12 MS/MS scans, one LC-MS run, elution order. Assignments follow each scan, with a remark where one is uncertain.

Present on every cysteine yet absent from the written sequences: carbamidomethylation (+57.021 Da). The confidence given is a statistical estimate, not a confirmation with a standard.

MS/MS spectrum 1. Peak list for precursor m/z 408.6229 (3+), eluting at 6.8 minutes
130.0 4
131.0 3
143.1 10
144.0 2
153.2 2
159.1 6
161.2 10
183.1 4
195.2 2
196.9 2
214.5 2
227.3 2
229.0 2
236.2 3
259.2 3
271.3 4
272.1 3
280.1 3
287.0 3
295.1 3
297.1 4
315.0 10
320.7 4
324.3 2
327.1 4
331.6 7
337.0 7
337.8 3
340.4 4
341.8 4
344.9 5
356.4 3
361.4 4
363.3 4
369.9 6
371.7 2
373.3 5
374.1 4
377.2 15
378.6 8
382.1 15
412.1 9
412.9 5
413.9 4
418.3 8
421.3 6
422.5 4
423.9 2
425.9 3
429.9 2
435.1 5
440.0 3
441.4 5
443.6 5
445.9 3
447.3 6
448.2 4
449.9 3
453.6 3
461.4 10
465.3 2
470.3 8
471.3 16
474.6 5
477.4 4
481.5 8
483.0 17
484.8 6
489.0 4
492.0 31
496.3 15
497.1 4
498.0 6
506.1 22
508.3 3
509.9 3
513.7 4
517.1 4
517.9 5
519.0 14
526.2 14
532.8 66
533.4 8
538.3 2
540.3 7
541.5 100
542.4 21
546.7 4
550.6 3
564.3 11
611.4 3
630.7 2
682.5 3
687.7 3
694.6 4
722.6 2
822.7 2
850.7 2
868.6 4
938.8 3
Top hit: no peptide assigned

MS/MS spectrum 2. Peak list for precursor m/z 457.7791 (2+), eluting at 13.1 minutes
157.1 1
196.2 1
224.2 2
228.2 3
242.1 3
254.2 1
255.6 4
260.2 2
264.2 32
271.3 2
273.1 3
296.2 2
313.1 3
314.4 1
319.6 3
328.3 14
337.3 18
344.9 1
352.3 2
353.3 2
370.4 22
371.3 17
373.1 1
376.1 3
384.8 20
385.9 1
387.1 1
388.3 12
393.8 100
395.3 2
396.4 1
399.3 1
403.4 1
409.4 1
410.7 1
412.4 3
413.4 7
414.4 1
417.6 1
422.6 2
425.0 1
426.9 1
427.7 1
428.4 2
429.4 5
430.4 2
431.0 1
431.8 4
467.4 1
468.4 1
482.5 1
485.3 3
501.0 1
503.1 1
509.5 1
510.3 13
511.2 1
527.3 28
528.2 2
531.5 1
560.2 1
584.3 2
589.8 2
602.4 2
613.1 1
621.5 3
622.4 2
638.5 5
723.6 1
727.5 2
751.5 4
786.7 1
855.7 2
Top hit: RRVDQLK
Est. probability: 85%
Alternative assignments: none close
Error: -2.3 ppm | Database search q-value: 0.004 | From protein: Keratin, type II cytoskeletal 1 (KRT1, P04264)
Fragment annotation:
  242.1 y2-H2O
  264.2 b4²⁺
  313.1 b2
  328.3 b5²⁺
  370.4 y3-H2O
  384.8 b6²⁺
  388.3 y3
  412.4 b3
  485.3 y4-H2O
  510.3 b4-NH3
  511.2 b4-NH3 isotope
  527.3 b4
  528.2 b4 isotope
  638.5 b5-NH3
  751.5 b6-NH3

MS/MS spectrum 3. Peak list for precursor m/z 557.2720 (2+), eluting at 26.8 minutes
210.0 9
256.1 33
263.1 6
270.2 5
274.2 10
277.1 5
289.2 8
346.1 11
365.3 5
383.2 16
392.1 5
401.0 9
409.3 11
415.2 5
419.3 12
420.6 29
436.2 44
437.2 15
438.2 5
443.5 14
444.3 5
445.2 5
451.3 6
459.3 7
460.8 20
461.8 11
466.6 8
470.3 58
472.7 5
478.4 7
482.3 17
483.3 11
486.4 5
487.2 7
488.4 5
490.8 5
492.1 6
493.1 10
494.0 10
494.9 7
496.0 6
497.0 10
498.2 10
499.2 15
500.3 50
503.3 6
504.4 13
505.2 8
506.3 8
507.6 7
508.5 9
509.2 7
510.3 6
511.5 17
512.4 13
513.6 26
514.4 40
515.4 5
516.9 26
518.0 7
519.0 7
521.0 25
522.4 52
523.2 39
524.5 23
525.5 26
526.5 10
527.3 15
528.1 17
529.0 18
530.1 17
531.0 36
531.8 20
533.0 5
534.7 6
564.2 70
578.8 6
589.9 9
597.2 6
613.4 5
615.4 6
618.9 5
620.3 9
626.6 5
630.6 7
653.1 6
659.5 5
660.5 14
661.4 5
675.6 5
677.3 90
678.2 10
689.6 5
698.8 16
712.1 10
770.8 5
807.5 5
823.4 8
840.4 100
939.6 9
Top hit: SSVYLQM[+15.9949]NR
Est. probability: 99%
Alternative assignments: none close
Error: +0.9 ppm | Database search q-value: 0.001 | From protein: JH-Cdelta locus (Q61750)
Fragment annotation:
  256.1 b3-H2O
  274.2 b3
  289.2 y2
  419.3 b4-H2O or y3-NH3
  420.6 y6²⁺
  436.2 y3
  470.3 y7²⁺
  564.2 y4
  677.3 y5
  823.4 y6-NH3
  840.4 y6
  939.6 y7 or b8

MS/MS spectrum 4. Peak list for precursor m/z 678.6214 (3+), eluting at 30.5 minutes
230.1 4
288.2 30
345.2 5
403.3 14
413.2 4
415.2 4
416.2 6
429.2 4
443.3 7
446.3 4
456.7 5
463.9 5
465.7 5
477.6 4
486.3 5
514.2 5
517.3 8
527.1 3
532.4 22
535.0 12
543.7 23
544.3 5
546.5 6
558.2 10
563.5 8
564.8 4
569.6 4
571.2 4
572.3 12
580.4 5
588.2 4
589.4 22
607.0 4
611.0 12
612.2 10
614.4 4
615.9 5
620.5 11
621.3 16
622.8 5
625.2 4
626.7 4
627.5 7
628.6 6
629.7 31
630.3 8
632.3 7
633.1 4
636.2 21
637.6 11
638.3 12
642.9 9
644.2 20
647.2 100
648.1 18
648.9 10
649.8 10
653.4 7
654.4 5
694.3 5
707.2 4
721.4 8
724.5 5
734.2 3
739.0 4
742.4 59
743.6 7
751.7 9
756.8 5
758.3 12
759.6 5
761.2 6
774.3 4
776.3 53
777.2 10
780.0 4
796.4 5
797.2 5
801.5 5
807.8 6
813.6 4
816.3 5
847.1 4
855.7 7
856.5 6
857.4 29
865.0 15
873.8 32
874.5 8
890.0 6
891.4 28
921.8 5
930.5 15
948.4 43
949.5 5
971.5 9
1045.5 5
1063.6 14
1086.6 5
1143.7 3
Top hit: KQGEDLADNDGDEDEDIR
Est. probability: 99%
Alternative assignments: none close
Error: -1.7 ppm | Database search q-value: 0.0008
Fragment annotation:
  288.2 y2
  403.3 y3
  443.3 b4
  486.3 b9²⁺
  532.4 y4 or y9²⁺
  543.7 b10²⁺
  558.2 b5
  572.3 b11²⁺
  589.4 y10²⁺
  629.7 b12²⁺
  647.2 y5 or y11²⁺
  653.4 b6-H2O
  694.3 b13²⁺
  739.0 y13²⁺
  742.4 b7
  743.6 b7 isotope
  751.7 b14²⁺
  758.3 y6-H2O
  776.3 y6
  777.2 y6 isotope
  796.4 y14²⁺
  816.3 b15²⁺
  857.4 b8
  865.0 b16-H2O²⁺
  873.8 b16²⁺
  891.4 y7
  930.5 b17²⁺
  948.4 y8
  949.5 y8 isotope
  971.5 b9
  1063.6 y9
  1086.6 b10

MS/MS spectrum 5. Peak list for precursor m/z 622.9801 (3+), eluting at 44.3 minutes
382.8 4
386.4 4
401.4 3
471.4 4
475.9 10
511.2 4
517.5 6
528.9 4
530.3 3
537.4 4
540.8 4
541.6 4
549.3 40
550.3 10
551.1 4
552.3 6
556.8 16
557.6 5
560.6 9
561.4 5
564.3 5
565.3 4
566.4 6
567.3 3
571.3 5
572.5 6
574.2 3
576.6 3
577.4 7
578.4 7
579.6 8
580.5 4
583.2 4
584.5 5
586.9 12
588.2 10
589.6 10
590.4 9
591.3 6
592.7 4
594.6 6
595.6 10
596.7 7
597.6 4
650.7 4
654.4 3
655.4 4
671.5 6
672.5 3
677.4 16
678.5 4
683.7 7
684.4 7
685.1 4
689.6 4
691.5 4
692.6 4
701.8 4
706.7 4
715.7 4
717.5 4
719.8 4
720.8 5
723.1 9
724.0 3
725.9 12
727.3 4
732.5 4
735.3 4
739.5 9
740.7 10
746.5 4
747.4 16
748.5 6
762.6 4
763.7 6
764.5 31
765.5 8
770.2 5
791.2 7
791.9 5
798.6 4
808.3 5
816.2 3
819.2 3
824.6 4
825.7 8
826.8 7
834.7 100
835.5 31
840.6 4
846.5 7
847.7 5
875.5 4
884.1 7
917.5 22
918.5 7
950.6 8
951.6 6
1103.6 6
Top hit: ANRFEEVAWSKYNPR
Est. probability: 99%
Alternative assignments: none close
Error: +0.6 ppm | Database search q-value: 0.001
Fragment annotation:
  471.4 b4-H2O
  475.9 y7²⁺
  549.3 y4
  550.3 y4 isotope
  586.9 b10-H2O²⁺
  677.4 y5
  678.5 y5 isotope
  747.4 b6
  748.5 b6 isotope
  764.5 y6
  765.5 y6 isotope
  846.5 b7
  847.7 b7 isotope
  917.5 b8
  918.5 b8 isotope
  950.6 y7
  951.6 y7 isotope
  1103.6 b9

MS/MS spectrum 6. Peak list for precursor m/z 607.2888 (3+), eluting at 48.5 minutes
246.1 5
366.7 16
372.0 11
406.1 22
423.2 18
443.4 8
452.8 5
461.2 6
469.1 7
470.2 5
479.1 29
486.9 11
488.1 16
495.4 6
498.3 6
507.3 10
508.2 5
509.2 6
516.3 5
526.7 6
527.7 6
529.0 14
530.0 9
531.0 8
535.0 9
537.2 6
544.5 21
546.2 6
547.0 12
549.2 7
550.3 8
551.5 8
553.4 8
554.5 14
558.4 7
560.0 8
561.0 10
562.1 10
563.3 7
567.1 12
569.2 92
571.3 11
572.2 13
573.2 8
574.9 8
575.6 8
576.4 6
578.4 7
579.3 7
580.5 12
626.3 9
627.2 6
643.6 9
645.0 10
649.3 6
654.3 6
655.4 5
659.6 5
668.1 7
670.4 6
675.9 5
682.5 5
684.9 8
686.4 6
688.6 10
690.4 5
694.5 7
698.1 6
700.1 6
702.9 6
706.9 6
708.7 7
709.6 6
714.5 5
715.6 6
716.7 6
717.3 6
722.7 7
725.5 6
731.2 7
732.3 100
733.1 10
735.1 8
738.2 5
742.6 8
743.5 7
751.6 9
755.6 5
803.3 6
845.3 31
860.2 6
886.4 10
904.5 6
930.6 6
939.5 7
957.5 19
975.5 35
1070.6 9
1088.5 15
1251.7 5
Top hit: ITSVDTADTAIYYCAR
Est. probability: 99%
Alternative assignments: none close
Error: -0.7 ppm | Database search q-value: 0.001 | From protein: Ig-like domain-containing protein (A0ABK0LYW6)
Fragment annotation:
  246.1 y2
  366.7 y5²⁺
  406.1 y3
  423.2 y6²⁺
  479.1 b10-H2O²⁺
  488.1 b10²⁺
  509.2 y8²⁺
  516.3 b5
  567.1 y9²⁺
  569.2 y4
  626.3 b12²⁺
  732.3 y5
  733.1 y5 isotope
  845.3 y6
  886.4 b9-H2O
  904.5 b9
  957.5 b10-H2O
  975.5 b10
  1088.5 b11
  1251.7 b12

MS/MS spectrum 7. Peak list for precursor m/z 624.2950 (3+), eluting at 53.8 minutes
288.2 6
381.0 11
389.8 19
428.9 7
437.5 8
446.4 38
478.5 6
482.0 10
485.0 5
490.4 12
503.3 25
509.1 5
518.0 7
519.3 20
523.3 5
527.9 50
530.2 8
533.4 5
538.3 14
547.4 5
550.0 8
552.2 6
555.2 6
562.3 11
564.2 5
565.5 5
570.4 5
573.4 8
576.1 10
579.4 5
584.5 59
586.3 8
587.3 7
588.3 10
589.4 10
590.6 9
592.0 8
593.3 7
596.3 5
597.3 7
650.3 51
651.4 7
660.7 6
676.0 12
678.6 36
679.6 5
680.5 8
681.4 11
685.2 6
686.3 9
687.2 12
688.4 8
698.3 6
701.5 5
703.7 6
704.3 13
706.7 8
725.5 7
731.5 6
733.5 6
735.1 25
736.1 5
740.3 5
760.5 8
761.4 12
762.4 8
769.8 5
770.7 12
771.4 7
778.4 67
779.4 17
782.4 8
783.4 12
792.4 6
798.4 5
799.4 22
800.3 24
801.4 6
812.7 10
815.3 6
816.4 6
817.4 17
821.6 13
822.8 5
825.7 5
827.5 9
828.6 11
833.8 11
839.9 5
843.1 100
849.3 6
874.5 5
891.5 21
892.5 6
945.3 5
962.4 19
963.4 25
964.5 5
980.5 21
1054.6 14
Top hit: DNTQNMLYLQM[+15.9949]NTLR
Est. probability: 99%
Alternative assignments: none close
Error: -4.4 ppm | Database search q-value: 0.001
Fragment annotation:
  288.2 y2
  389.8 y6²⁺
  446.4 y7²⁺
  482.0 b8-H2O²⁺
  503.3 y4
  527.9 y8²⁺
  538.3 b9-H2O²⁺
  573.4 b5
  584.5 y9²⁺
  650.3 y5
  651.4 y5 isotope
  676.0 b11-H2O²⁺
  686.3 b6-H2O
  704.3 b6
  761.4 y6-NH3
  762.4 y6-NH3 isotope
  778.4 y6
  779.4 y6 isotope
  783.4 b13-H2O²⁺
  792.4 b13²⁺
  817.4 b7
  821.6 y13²⁺
  891.5 y7
  892.5 y7 isotope
  962.4 b8-H2O
  980.5 b8
  1054.6 y8

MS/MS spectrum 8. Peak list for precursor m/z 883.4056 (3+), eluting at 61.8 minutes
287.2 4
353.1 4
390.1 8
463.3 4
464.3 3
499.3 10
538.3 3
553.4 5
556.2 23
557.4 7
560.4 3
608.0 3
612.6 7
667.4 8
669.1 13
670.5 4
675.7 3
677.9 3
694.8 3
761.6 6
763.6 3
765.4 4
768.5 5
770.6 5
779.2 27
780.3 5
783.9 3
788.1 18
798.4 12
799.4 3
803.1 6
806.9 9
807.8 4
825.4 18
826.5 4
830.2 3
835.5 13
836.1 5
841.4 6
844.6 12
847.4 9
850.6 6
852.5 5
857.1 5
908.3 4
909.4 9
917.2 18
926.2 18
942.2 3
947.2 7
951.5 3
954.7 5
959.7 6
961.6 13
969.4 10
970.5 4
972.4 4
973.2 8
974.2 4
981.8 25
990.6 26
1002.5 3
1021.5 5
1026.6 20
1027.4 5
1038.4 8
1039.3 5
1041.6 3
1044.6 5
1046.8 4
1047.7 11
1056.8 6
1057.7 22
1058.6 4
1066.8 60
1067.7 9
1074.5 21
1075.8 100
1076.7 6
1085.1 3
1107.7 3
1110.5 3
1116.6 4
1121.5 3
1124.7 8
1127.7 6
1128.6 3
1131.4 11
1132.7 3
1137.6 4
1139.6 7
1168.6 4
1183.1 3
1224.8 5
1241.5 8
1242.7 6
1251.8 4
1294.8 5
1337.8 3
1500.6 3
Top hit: [-17.0265]-QTTGQGLEYIGYINTGSGGTNYNEK
Est. probability: 99%
Alternative assignments: none close
Error: -3.3 ppm | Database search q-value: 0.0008 | From protein: Ig-like domain-containing protein (A0ABK0LF31)
Fragment annotation:
  390.1 y3
  499.3 b5
  556.2 b6
  667.4 y5
  669.1 y13-H2O²⁺ or b7
  677.9 y13²⁺
  788.1 y15²⁺
  798.4 b8
  799.4 b8 isotope
  825.4 y7
  826.5 y7 isotope
  835.5 y16-H2O²⁺
  844.6 y16²⁺
  917.2 y17-H2O²⁺
  926.2 y17²⁺
  961.6 b9
  969.4 y9
  970.5 y9 isotope
  990.6 y18²⁺
  1026.6 y10
  1027.4 y10 isotope
  1066.8 y20-H2O²⁺
  1074.5 b10
  1075.8 y20²⁺
  1131.4 b11
  1139.6 y21²⁺
  1241.5 y12
  1242.7 y12 isotope

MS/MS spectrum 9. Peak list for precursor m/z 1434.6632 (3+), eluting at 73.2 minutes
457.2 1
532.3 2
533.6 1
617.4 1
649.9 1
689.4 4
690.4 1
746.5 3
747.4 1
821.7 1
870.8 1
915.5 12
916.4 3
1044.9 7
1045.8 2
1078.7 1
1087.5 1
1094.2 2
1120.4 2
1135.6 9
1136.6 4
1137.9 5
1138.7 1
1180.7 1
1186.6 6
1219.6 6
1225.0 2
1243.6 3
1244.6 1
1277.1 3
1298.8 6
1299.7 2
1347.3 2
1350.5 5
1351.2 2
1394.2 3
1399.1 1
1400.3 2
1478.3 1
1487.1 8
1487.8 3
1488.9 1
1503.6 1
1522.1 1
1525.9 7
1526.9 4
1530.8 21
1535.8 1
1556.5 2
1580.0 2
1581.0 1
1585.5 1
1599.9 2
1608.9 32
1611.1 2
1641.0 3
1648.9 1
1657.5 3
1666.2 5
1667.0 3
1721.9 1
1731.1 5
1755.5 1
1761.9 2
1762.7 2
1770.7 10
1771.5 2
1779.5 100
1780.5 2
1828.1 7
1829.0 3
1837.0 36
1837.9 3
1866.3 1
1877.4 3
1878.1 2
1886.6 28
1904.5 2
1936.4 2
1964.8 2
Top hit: FVEGVVDPEDGVSGTDFDYSVSNFVDNLYGYPEGKDTLR
Est. probability: 98%
Alternative assignments: none close
Error: +1.8 ppm | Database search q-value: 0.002
Fragment annotation:
  689.4 y6
  690.4 y6 isotope
  746.5 b7
  747.4 b7 isotope
  915.5 y8
  916.4 y8 isotope
  1094.2 y19²⁺
  1135.6 y10
  1136.6 y10 isotope
  1137.9 y20²⁺
  1243.6 b12
  1244.6 b12 isotope
  1298.8 y11
  1299.7 y11 isotope
  1350.5 y23²⁺
  1487.1 y26²⁺
  1525.9 y13
  1526.9 y13 isotope
  1641.0 y14
  1770.7 y32-NH3²⁺

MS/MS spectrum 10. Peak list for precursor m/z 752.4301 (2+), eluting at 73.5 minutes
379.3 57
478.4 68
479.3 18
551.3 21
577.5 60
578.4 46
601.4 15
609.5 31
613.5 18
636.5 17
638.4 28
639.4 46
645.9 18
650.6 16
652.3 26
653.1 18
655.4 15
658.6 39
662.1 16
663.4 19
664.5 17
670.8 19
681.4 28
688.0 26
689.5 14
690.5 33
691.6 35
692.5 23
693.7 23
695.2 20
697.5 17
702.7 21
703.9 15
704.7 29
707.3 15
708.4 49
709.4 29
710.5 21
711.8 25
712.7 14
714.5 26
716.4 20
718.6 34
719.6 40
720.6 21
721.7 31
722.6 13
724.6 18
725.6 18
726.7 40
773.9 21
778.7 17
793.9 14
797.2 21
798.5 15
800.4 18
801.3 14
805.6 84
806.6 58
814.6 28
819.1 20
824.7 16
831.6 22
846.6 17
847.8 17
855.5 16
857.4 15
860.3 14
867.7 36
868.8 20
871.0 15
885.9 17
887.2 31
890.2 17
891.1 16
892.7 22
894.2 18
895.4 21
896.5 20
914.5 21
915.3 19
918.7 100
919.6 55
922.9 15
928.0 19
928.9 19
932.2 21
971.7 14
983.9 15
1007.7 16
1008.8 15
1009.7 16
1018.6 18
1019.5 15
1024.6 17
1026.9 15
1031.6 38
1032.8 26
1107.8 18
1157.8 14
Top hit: no peptide assigned

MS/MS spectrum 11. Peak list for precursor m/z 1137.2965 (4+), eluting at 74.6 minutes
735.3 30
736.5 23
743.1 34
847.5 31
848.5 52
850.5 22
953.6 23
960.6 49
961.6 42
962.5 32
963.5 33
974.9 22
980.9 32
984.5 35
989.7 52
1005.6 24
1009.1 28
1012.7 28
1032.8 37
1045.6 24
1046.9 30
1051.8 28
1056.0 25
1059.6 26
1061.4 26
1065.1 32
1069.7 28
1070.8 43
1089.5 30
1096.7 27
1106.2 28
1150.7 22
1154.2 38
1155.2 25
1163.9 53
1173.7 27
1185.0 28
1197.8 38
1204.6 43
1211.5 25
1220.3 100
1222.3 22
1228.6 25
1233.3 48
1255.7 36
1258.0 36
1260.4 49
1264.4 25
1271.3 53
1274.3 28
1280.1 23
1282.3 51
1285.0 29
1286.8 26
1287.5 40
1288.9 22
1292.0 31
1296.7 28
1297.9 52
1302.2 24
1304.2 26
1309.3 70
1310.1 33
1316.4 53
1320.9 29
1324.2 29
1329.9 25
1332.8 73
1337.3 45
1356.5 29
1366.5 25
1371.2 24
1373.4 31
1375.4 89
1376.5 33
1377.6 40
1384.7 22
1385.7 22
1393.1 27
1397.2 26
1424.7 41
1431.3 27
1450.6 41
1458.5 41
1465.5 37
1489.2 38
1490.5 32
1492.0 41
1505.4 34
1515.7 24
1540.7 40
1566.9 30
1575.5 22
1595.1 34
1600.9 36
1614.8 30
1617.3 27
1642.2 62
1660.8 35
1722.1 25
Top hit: unidentified

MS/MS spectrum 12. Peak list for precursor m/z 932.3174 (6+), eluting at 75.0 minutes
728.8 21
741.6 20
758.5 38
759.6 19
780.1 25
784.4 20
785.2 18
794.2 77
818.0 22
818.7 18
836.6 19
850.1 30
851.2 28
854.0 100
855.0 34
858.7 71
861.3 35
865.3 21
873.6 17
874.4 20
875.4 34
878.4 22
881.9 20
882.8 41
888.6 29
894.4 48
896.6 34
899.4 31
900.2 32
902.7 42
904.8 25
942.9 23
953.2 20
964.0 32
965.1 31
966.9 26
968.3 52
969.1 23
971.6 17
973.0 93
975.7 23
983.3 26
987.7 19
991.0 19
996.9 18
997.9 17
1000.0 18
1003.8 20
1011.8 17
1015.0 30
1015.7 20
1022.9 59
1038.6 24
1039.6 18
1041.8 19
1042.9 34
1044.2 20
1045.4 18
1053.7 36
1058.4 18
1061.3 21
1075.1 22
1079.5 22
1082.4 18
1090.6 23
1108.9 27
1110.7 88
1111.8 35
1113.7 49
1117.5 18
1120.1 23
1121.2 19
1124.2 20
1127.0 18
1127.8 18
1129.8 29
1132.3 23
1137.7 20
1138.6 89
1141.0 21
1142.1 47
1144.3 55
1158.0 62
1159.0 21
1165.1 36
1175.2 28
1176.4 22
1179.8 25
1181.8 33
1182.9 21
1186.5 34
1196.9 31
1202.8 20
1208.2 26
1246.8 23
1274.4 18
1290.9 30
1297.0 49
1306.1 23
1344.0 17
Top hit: unidentified

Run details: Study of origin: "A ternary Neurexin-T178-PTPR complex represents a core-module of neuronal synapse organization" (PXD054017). Species listed for the study: Mus musculus and Rattus norvegicus. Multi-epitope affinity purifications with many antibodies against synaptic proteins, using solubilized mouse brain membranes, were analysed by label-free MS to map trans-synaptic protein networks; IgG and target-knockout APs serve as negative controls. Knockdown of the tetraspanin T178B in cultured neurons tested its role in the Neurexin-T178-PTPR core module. Recorded for this sample: material: brain membrane fraction; treatment: affinity purification with anti-NLGN3; method: Orbitrap Elite, CID top10. Cleaved with trypsin. The fragments were produced by CID. MS2 resolution: low (0.5 m/z tolerance).